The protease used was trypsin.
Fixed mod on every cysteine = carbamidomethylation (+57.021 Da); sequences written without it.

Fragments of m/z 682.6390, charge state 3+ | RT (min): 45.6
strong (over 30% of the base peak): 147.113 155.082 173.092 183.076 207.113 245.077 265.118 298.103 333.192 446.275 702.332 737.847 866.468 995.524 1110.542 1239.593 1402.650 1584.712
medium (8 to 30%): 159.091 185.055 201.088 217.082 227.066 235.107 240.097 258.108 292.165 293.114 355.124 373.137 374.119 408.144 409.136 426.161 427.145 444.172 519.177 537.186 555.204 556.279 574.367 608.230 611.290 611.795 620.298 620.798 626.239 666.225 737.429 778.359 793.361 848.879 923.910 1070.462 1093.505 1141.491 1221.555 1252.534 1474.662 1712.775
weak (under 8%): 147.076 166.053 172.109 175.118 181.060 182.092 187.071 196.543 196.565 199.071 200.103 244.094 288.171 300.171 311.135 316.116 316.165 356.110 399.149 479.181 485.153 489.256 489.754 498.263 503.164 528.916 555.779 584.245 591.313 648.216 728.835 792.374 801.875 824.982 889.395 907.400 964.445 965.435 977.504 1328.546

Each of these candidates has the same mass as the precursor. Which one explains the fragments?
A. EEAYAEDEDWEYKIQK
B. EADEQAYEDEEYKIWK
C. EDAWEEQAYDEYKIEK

The answer is B.

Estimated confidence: fairly high
Explained peaks: 147.113 y1, 333.192 y2, 446.275 y3, 574.367 y4, 737.429 y5, 866.468 y6, 995.524 y7, 498.263 y7^2, 1110.542 y8, 555.779 y8^2, 1239.593 y9, 620.298 y9^2, 1402.650 y10, 201.088 b2, 316.116 b3, 316.165 y2-NH3, 977.504 y7-H2O, 489.256 y7-H2O^2, 489.754 y7-NH3^2, 1093.505 y8-NH3, 1221.555 y9-H2O, 611.290 y9-H2O^2, 611.795 y9-NH3^2, 728.835 y11-NH3^2, 1584.712 y12-NH3, 792.374 y12-H2O^2, 1712.775 y13-H2O, 183.076 b2-H2O, 298.103 b3-H2O, 427.145 b4-H2O, 555.204 b5-H2O, 626.239 b6-H2O, 173.092 a2, 172.109 internal-QA-CO, 187.071 internal-AD, 200.103 internal-QA, 207.113 internal-AY-CO, 217.082 internal-DE-CO, 227.066 internal-DE-H2O, 235.107 internal-AY, 240.097 internal-EQ-H2O, 245.077 internal-DE, 258.108 internal-EQ, 265.118 internal-YE-CO, 292.165 internal-YK, 293.114 internal-YE, 300.171 internal-IW, 355.124 internal-DEQ-H2O, 356.110 internal-EDE-H2O, 373.137 internal-DEQ, 374.119 internal-EDE, 444.172 internal-ADEQ, 503.164 internal-EDEE, 159.091 W immonium